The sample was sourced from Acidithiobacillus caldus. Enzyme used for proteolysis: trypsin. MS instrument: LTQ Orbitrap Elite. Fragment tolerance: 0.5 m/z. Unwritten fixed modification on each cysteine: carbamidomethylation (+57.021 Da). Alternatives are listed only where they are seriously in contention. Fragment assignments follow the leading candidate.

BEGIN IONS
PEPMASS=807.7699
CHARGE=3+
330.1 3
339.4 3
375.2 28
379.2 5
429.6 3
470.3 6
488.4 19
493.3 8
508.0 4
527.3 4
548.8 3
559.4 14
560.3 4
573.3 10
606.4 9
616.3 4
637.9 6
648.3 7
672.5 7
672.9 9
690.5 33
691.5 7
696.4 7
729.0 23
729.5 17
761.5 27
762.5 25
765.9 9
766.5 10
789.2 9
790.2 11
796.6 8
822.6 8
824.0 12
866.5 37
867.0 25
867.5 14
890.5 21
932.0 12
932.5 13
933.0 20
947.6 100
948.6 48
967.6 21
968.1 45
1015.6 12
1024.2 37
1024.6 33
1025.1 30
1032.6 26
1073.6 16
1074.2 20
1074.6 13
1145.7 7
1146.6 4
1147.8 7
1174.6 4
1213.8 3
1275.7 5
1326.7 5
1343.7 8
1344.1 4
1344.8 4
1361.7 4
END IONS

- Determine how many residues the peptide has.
  Residue count: 23.

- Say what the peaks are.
  y3 at 375.2, y4 at 488.4, y5 at 559.4, y6 at 690.5, y8 at 890.5, y9 at 947.6, y11 at 1147.8, b6 at 648.3, b10 at 1032.6, b11²⁺ at 573.3, b12²⁺ at 637.9, b13 at 1361.7, b15²⁺ at 766.5, b17²⁺ at 866.5, b18²⁺ at 932.0, b19²⁺ at 967.6, b20²⁺ at 1024.2, y4-H2O at 470.3, b13-H2O at 1343.7, b14-H2O²⁺ at 729.0, y7 or b7 at 761.5, b21²⁺ or y20-H2O²⁺ at 1073.6, y5 13C at 560.3, y6 13C at 691.5, y9 13C at 948.6

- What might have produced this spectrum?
  LSGNYLIATVIESLGEAMALVEK
How sure: confident

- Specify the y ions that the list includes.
  y3, y4, y5, y6, y8, y9 and y11.

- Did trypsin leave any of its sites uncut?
  No, none.

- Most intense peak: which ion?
  The ion at m/z 947.6 is y9, corresponding to the last 9 residues (GEAMALVEK), charge 1+.